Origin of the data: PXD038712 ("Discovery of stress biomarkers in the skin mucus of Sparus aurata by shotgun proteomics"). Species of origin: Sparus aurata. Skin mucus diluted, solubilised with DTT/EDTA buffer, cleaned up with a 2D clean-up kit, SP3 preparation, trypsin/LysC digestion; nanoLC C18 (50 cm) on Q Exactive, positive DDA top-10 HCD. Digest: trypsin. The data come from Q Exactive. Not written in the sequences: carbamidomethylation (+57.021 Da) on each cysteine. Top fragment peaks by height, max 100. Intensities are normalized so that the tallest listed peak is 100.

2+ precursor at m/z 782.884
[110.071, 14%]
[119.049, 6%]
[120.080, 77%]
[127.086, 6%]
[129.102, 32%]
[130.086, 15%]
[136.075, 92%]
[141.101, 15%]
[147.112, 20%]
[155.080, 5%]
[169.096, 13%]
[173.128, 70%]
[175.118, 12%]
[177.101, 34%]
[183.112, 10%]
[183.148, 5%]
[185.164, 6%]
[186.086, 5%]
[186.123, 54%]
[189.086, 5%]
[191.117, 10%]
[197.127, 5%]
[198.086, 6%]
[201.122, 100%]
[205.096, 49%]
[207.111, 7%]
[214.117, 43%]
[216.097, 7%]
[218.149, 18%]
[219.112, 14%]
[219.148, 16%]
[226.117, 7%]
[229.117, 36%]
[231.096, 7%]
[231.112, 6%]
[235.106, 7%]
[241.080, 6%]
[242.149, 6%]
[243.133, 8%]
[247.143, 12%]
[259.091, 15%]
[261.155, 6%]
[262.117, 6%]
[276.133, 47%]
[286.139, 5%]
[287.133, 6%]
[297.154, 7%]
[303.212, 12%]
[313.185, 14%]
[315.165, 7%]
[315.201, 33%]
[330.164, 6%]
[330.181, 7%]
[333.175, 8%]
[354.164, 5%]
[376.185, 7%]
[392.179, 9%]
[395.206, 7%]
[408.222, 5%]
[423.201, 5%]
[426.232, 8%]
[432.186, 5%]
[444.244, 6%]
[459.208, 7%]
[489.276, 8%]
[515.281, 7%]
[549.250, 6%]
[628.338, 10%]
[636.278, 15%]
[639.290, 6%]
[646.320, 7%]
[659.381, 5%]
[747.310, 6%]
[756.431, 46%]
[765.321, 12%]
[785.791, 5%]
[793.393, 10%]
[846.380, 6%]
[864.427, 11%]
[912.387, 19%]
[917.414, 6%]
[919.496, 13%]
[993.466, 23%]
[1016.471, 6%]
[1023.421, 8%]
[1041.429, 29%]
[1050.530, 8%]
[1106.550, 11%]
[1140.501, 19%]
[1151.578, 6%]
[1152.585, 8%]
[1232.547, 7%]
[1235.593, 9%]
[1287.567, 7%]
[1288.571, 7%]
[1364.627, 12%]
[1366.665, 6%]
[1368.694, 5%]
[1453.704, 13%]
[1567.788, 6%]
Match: TVEEIEAFMAEPAK [near certain, 99%]
Formula: C69H109N15O24S; Calculated mass: 1563.7491 Da; Backbone bonds with an ion: 12 of 13; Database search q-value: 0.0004; Observed mass: 1563.753 Da
Fragment annotation: 147.112 = y1 | 218.149 = y2 | 315.201 = y3 | 444.244 = y4 | 515.281 = y5 | 646.320 = y6 | 793.393 = y7 | 864.427 = y8 | 993.466 = y9 | 1106.550 = y10 | 1235.593 = y11 | 1364.627 = y12 | 201.122 = b2 | 330.164 = b3 | 459.208 = b4 | 129.102 = y1-H2O | 130.086 = y1-NH3 | 426.232 = y4-H2O | 183.112 = b2-H2O | 1232.547 = b11-H2O | 173.128 = a2 | 120.080 = imm(F)